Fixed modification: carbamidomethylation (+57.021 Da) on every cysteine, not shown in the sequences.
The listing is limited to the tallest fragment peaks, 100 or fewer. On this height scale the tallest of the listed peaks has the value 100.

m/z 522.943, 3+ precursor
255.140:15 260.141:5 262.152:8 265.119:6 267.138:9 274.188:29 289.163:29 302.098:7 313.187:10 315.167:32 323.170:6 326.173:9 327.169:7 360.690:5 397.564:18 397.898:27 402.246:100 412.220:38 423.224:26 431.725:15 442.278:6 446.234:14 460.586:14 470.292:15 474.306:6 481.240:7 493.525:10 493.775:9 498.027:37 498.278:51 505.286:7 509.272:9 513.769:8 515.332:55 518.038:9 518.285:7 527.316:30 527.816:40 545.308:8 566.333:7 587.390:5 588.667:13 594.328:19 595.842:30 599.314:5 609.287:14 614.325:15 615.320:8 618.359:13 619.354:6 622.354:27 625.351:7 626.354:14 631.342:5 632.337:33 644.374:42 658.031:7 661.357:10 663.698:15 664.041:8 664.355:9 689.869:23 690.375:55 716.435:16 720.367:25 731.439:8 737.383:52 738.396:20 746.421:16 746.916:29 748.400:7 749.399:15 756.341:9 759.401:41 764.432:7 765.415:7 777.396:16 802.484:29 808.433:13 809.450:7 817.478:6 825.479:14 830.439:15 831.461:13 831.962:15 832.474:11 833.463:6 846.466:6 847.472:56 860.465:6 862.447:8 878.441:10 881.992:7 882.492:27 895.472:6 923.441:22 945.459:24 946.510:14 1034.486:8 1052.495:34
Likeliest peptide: KGEPPLDADEILNR
Confidence in the match: confident, 99%
Molecular formula: C67H111N19O24
Theoretical neutral mass: 1565.8049 Da
Share of listed intensity explained: 34%
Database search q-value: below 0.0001
Measured neutral mass: 1565.807 Da
Residues whose order the peaks leave open: K1-E3, N13-R14
Ion assignments: 289.163 = y2, 402.246 = y3, 515.332 = y4, 644.374 = y5, 759.401 = y6, 830.439 = y7, 945.459 = y8, 315.167 = b3, 412.220 = b4, 509.272 = b5, 255.140 = b5²⁺, 622.354 = b6, 737.383 = b7, 923.441 = b9, 1052.495 = b10, 1034.486 = b10-H2O, 302.098 = int. DAD, 326.173 = int. PLD, 423.224 = int. PPLD, 609.287 = int. PPLDAD
Probable co-eluting peptide: AQMELLVSR/2 at m/z 523.79, with 262.152 = y2, 474.306 = y4, 587.390 = y5, 716.435 = y6, 847.472 = y7

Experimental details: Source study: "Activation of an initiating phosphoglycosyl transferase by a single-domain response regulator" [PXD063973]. The biological material was derived from Myxococcus xanthus DK 1622. Proteolysis: trypsin. The instrument was Orbitrap Exploris 480, and the fragmentation method was HCD.